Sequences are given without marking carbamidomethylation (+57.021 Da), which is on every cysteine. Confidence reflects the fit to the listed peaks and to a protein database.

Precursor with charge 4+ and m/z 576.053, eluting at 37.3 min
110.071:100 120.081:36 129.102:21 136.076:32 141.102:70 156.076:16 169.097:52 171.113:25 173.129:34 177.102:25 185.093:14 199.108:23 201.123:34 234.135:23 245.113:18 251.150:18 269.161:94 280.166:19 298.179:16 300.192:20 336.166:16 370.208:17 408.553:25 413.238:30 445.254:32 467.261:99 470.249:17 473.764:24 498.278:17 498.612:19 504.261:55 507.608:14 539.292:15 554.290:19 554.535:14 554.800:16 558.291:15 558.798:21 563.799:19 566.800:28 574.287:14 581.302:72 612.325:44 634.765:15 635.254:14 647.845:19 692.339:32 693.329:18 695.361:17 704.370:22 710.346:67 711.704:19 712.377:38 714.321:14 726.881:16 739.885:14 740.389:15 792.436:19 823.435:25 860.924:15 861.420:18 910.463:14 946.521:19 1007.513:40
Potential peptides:
#1 APTVVLHMTKTDPSLENPTHL - 99%
Modified residues: none
Calculated monoisotopic mass: 2300.1835 Da
Matched intensity: 61%
Bonds covered: 11 of 20
Order not fixed by the main ion series: T3-L6, H7-D12, H20-L21
Marked peaks: 269.161 (y2), 370.208 (y3), 467.261 (y4), 234.135 (y4++), 581.302 (y5), 710.346 (y6), 823.435 (y7), 910.463 (y8), 1007.513 (y9), 504.261 (y9++), 860.924 (y15++), 574.287 (y15+++), 711.704 (y19+++), 558.291 (y20++++), 169.097 (b2), 647.845 (b12++), 739.885 (b14++), 251.150 (y2-H2O), 692.339 (y6-H2O), 693.329 (y6-NH3), 141.102 (a2), 171.113 (PT-CO internal), 173.129 (TV-CO internal), 185.093 (PS internal), 199.108 (PT internal), 201.123 (TV internal), 300.192 (TVV internal), 336.166 (PTH internal), 110.071 (immonium H), 740.389 (b14++ isotope), 861.420 (y15++ isotope)

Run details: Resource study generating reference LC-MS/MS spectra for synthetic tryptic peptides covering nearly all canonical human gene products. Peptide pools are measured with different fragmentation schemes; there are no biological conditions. Recorded for this sample: run type: standard. The fragments were produced by HCD. Source: synthetic peptides.